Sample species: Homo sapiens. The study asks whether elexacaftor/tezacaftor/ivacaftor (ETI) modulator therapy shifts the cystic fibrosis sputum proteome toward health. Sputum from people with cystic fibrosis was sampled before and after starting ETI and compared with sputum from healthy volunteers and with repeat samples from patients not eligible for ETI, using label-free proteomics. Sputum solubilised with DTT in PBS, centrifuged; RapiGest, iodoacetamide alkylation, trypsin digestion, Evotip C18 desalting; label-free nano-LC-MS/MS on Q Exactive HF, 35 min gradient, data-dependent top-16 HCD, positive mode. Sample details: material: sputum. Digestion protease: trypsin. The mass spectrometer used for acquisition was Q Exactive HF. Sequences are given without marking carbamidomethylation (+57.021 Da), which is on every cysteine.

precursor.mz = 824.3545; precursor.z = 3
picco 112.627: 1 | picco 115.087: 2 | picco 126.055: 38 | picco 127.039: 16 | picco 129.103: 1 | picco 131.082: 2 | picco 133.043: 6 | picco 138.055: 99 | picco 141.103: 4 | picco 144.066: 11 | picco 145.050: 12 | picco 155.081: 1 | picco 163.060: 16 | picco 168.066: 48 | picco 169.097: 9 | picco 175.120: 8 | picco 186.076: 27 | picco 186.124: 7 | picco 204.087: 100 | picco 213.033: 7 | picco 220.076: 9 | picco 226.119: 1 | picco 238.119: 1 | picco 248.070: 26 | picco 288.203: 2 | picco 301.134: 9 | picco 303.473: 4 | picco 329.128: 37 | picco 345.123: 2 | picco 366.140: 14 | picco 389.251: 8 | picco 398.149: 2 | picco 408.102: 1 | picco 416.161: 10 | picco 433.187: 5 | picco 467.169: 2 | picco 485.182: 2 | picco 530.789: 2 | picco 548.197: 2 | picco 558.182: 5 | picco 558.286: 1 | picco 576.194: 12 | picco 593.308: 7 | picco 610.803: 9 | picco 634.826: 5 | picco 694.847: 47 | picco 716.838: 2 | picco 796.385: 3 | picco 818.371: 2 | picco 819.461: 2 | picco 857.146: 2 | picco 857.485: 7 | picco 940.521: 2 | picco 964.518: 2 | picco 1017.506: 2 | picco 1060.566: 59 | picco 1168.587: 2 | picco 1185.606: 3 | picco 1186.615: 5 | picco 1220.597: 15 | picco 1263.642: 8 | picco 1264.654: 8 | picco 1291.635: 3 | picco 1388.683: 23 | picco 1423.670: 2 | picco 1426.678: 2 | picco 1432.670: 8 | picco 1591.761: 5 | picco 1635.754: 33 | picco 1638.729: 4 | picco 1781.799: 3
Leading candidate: SCPACPGSN(HexNAc2Hex3Fuc1)ITIR (highly likely, 90%)
Modified residues: an N-glycan of composition HexNAc2Hex3Fuc1 on N9
Chemical formula: C97H163N21O49S2
Monoisotopic mass: 2470.0350 Da
Explained intensity: 61%
Bonds covered: 7 of 12
Observed mass: 2470.042 Da
Residues whose order the peaks leave open: S1-C2, P6-I10
Fragment matches: 133.043 is imm C(cam), 138.055 is HexNAc fragment, 141.103 is internal-PA-CO, 144.066 is HexNAc fragment, 155.081 is internal-PG, 168.066 is HexNAc-2H2O, 169.097 is internal-PA, 175.120 is y1, 186.076 is HexNAc-H2O, 186.124 is y3-H2O²⁺, 204.087 is HexNAc, 220.076 is a2, 248.070 is b2, 288.203 is y2, 329.128 is internal-CPA, 345.123 is b3, 366.140 is HexHexNAc, 389.251 is y3, 398.149 is b4-H2O, 416.161 is b4, 548.197 is a5, 558.182 is b5-H2O, 576.194 is b5, 593.308 is y11²⁺, 716.838 is Y0²⁺, 818.371 is Y1²⁺, 857.485 is y8, 1168.587 is y11-NH3, 1185.606 is y11, 1432.670 is Y0, 1635.754 is Y1, 1781.799 is Y1+Fuc